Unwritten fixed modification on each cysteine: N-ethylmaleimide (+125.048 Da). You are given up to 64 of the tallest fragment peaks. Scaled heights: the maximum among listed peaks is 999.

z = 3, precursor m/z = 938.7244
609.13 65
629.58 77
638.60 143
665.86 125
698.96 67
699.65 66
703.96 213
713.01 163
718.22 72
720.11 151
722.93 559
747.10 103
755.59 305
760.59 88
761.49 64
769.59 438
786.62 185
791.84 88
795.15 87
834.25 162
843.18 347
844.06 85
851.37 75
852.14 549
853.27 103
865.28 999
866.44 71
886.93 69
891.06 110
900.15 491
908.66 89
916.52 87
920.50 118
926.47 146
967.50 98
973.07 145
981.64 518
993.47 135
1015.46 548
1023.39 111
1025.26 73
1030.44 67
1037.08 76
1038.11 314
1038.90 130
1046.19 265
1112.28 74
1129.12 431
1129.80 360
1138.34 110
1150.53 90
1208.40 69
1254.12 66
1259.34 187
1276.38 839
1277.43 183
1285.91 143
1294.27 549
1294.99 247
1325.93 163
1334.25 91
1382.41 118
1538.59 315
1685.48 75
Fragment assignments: 1276.38 = y10+; 722.93 = y6+; 852.14 = y7+; 1294.27 = y22++; 1015.46 = y8+; 981.64 = b17++; 900.15 = b16++; 769.59 = b14++; 1129.12 = y9+; 843.18 = b15++; 1538.59 = b14+; 1046.19 = b18++; 1259.34 = y10-NH3+; 1277.43 = y10+ isotope; 1325.93 = b23-NH3++ or b23-H2O++; 834.25 = y7-H2O+ or b15-H2O++; 720.11 = b13++; 638.60 = y10++; 1382.41 = b12+; 1023.39 = b9+; 1138.34 = b10+; 853.27 = y7+ isotope; 1334.25 = b23++; 760.59 = b14-H2O++; 1685.48 = b15+; 1112.28 = y9-NH3+; 609.13 = y4+
Candidate: LIGDDEHGWDDEGVFNYEGGCYAK (99%)
Elemental formula: C124H168N30O44S
Calculated mass: 2813.1551 Da
Precursor error: -1.3 ppm
Neutral mass: 2813.151 Da
Order not shown by the fragments: G3-W9, D11-E12, C21-A23

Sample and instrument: Protease: trypsin. Fragmentation: CID; instrument: Orbitrap Fusion Lumos. The fragment scans are low resolution (about ±0.5 m/z).